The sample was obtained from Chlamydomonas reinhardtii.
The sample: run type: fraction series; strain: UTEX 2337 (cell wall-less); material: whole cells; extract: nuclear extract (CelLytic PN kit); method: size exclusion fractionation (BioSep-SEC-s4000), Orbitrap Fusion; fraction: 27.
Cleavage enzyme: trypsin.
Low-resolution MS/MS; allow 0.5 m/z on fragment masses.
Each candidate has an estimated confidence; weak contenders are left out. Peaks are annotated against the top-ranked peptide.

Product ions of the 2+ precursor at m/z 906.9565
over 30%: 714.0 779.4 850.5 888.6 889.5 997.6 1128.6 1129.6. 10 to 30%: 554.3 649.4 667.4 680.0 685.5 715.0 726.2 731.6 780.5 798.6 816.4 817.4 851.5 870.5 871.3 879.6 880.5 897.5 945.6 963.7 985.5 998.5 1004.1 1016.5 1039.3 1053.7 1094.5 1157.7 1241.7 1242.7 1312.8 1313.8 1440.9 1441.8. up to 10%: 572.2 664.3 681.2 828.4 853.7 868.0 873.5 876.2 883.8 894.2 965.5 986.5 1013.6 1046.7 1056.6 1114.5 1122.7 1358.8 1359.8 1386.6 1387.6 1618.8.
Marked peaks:
ion	m/z
y6+	664.3
y7+	779.4
y8+	850.5
y9+	997.6
y10+	1128.6
y11+	1241.7
y12+	1312.8
y13+	1440.9
b7+	685.5
b8+	816.4
b9+	963.7
b6-H2O+	554.3
b7-H2O+	667.4
b8-H2O+	798.6
b9-H2O+	945.6
y7+ isotope	780.5
y8+ isotope	851.5
y9+ isotope	998.5
y10+ isotope	1129.6
y11+ isotope	1242.7
y12+ isotope	1313.8
y13+ isotope	1441.8
Putative IDs: {"TATVQAIMFADETTVSK": "99%"}
Mods: none
Molecular formula: C78H129N19O28S
Calculated monoisotopic mass: 1811.8975 Da
Backbone bonds with an ion: 8 of 16
Protein: aspartate--tRNA ligase (CHLRE_06g279150v5, A8J1X8)
Protein positions: 124-140
Protein's organism: Chlamydomonas reinhardtii
Measured neutral mass: 1811.898 Da
Residues whose order the peaks leave open: T1-V4, E12-K17